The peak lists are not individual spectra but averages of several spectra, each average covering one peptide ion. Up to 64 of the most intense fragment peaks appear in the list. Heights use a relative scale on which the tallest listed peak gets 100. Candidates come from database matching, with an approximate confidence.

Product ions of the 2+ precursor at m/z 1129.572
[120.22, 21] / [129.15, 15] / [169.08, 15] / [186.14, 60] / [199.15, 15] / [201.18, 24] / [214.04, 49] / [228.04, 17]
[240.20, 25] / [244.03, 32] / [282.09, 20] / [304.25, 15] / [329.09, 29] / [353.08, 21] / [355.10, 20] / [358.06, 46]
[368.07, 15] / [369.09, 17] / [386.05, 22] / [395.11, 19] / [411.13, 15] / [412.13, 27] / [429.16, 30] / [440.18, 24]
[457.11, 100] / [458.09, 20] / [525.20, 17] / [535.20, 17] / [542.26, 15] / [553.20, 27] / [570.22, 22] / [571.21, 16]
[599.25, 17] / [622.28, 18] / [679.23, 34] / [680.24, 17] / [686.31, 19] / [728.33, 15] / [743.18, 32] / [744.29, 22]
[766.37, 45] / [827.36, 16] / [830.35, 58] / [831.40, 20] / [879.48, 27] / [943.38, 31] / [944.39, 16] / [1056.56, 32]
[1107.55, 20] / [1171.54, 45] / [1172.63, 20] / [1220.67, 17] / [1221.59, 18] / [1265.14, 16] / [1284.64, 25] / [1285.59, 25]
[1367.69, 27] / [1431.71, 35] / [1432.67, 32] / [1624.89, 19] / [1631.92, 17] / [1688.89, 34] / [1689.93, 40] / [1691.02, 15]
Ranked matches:
- NVDGAIGSLFLDLLSGSGM[+15.9949]FTK (prob. 99%)
Calculated mass: 2257.1300 Da; Explained intensity: 62%; Cleavages seen: 16 of 21; Stretches of unproven order: N1-V2, G7-L9, F20-K22
Fragment matches:
| m/z | ion |
|---|---|
| 129.15 | y1-18 |
| 186.14 | a2 |
| 214.04 | b2 |
| 329.09 | b3 |
| 358.06 | a4 |
| 368.07 | b4-18 |
| 369.09 | b4-17 |
| 386.05 | b4 |
| 395.11 | y3 |
| 429.16 | a5 |
| 440.18 | b5-17 |
| 457.11 | b5 |
| 458.09 | b5 iso1 |
| 525.20 | y4-17 |
| 542.26 | y4 |
| 553.20 | b6-17 |
| 570.22 | b6 |
| 599.25 | y5 |
| 686.31 | y6 |
| 743.18 | y7 |
| 827.36 | b9 |
| 830.35 | y8 |
| 831.40 | y8 iso1 |
| 943.38 | y9 |
| 944.39 | y9 iso1 |
| 1056.56 | y10 |
| 1171.54 | y11 |
| 1172.63 | y11 iso1 |
| 1284.64 | y12 |
| 1285.59 | y12 iso1 |
| 1431.71 | y13 |
| 1432.67 | y13 iso1 |
| 1688.89 | y16 |
| 1689.93 | y16 iso1 |

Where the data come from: Origin (species): Zea mays. The fragments were produced by HCD. The fragment scans are low resolution (about ±0.5 m/z).